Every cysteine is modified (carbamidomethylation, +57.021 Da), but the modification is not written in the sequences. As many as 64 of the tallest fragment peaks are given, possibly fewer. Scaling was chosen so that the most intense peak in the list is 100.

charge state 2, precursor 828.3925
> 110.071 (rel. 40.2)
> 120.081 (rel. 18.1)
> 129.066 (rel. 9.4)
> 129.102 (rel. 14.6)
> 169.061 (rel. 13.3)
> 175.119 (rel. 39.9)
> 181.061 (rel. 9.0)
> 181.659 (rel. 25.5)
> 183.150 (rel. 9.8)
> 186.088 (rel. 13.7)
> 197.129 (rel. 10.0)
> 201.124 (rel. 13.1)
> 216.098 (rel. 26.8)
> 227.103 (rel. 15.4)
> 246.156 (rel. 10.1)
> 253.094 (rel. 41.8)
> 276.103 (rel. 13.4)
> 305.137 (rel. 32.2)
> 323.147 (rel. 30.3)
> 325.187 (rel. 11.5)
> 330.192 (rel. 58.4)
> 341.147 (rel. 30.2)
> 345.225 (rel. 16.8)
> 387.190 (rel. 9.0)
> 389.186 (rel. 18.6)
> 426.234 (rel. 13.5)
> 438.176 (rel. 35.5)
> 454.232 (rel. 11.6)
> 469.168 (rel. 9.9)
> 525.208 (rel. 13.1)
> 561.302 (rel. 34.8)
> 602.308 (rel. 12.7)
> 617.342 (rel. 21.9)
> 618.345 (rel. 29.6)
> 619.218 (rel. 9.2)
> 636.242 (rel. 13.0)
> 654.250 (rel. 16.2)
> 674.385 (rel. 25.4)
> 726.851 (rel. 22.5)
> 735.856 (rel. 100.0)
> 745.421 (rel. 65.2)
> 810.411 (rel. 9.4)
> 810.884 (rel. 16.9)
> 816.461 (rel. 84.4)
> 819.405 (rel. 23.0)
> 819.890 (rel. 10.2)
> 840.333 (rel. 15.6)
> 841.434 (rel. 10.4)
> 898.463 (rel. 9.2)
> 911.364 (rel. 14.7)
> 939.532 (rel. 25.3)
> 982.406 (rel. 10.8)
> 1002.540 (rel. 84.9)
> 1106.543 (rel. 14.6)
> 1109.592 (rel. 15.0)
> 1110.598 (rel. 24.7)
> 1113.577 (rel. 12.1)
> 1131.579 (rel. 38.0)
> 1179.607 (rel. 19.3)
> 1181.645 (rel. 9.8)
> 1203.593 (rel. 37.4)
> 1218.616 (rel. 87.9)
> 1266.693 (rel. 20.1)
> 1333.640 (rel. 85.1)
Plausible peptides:
#1 GQHDSEWAAISEVAR - 99%
Modified residues: none | Molecular formula: C70H106N22O25 | Calculated mass: 1654.7699 Da | Mass error: +0.3 ppm | Intensity explained: 63% | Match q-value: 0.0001 | Species: Mycobacterium tuberculosis | Neutral mass: 1654.770 Da | Stretches of unproven order: G1-Q2, S11-E12
Peak annotations:
> 110.071 (rel. 40.2) = imm(H)
> 120.081 (rel. 18.1) = unassigned
> 129.066 (rel. 9.4) = unassigned
> 129.102 (rel. 14.6) = unassigned
> 169.061 (rel. 13.3) = b2-NH3
> 175.119 (rel. 39.9) = y1
> 181.061 (rel. 9.0) = unassigned
> 181.659 (rel. 25.5) = unassigned
> 183.150 (rel. 9.8) = unassigned
> 186.088 (rel. 13.7) = b2
> 197.129 (rel. 10.0) = unassigned
> 201.124 (rel. 13.1) = int. IS
> 216.098 (rel. 26.8) = unassigned
> 227.103 (rel. 15.4) = unassigned
> 246.156 (rel. 10.1) = y2
> 253.094 (rel. 41.8) = int. HD
> 276.103 (rel. 13.4) = unassigned
> 305.137 (rel. 32.2) = b3-H2O
> 323.147 (rel. 30.3) = b3
> 325.187 (rel. 11.5) = unassigned
> 330.192 (rel. 58.4) = unassigned
> 341.147 (rel. 30.2) = unassigned
> 345.225 (rel. 16.8) = y3
> 387.190 (rel. 9.0) = int. SEVA
> 389.186 (rel. 18.6) = unassigned
> 426.234 (rel. 13.5) = unassigned
> 438.176 (rel. 35.5) = b4
> 454.232 (rel. 11.6) = unassigned
> 469.168 (rel. 9.9) = int. HDSE
> 525.208 (rel. 13.1) = b5
> 561.302 (rel. 34.8) = y5
> 602.308 (rel. 12.7) = unassigned
> 617.342 (rel. 21.9) = unassigned
> 618.345 (rel. 29.6) = unassigned
> 619.218 (rel. 9.2) = unassigned
> 636.242 (rel. 13.0) = b6-H2O
> 654.250 (rel. 16.2) = b6
> 674.385 (rel. 25.4) = y6
> 726.851 (rel. 22.5) = y13-H2O^2+
> 735.856 (rel. 100.0) = y13^2+
> 745.421 (rel. 65.2) = y7
> 810.411 (rel. 9.4) = unassigned
> 810.884 (rel. 16.9) = unassigned
> 816.461 (rel. 84.4) = y8
> 819.405 (rel. 23.0) = unassigned
> 819.890 (rel. 10.2) = p-NH3^2+
> 840.333 (rel. 15.6) = b7
> 841.434 (rel. 10.4) = unassigned
> 898.463 (rel. 9.2) = unassigned
> 911.364 (rel. 14.7) = b8
> 939.532 (rel. 25.3) = unassigned
> 982.406 (rel. 10.8) = b9
> 1002.540 (rel. 84.9) = y9
> 1106.543 (rel. 14.6) = unassigned
> 1109.592 (rel. 15.0) = unassigned
> 1110.598 (rel. 24.7) = unassigned
> 1113.577 (rel. 12.1) = y10-H2O
> 1131.579 (rel. 38.0) = y10
> 1179.607 (rel. 19.3) = unassigned
> 1181.645 (rel. 9.8) = unassigned
> 1203.593 (rel. 37.4) = unassigned
> 1218.616 (rel. 87.9) = y11
> 1266.693 (rel. 20.1) = unassigned
> 1333.640 (rel. 85.1) = y12

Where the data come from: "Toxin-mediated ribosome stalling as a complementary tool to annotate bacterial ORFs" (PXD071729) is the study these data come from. The sample was obtained from Mycobacterium tuberculosis H37Rv. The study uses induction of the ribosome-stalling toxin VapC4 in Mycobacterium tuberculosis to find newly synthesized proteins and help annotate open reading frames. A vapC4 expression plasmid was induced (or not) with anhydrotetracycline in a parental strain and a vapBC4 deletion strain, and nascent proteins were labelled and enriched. Digestion: trypsin. The spectra were recorded on Orbitrap Eclipse.